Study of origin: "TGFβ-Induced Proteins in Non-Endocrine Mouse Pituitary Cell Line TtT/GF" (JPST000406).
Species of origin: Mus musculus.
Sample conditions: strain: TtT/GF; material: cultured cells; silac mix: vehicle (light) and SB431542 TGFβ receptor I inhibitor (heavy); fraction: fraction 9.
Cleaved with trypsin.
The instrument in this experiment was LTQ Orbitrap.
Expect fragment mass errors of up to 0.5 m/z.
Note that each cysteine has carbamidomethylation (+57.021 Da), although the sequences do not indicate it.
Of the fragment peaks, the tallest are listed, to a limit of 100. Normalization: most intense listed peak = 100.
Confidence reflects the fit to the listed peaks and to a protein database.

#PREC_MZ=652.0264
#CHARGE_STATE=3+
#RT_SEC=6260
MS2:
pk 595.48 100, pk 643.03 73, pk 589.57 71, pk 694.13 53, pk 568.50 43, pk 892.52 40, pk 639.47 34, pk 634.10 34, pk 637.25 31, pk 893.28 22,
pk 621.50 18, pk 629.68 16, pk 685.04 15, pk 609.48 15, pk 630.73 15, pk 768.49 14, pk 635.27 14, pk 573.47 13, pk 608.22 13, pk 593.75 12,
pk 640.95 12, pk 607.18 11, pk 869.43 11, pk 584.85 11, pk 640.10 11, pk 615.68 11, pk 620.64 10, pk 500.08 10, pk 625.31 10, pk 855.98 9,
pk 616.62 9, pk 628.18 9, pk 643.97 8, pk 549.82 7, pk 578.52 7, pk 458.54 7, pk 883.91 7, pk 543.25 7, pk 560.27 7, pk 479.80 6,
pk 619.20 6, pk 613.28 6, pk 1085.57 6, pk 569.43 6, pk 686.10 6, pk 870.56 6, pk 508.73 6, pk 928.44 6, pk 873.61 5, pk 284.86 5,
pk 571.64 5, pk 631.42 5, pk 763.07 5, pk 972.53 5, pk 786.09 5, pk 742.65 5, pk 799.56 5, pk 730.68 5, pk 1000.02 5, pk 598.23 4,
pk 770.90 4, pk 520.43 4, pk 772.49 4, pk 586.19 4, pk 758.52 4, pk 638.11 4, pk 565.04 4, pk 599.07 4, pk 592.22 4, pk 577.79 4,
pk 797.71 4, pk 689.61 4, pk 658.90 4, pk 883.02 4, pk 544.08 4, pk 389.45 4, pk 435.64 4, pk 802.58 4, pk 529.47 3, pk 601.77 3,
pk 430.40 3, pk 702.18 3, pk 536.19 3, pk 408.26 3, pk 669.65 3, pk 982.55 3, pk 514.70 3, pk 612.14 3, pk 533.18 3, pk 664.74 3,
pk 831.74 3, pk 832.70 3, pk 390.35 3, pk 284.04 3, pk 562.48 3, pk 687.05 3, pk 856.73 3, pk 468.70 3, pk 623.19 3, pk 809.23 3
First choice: VAPDEHPILLTEAPLNPK
P(correct): 25%
Could also be: VAPEEHPVLLTEAPLNPK 10%
The fragments do not clearly separate these candidates.
Observed mass: 1953.057 Da
Fragment matches (top candidate): 595.48 y16^3; 694.13 b13^2; 568.50 y5; 892.52 y16^2; 639.47 y6; 621.50 y6-H2O or a6; 685.04 b13-H2O^2; 768.49 y7; 593.75 b11^2; 869.43 y8; 584.85 b11-H2O^2; 855.98 b16^2; 1085.57 b10; 569.43 y5+i; 870.56 y8+i; 972.53 b9; 982.55 y9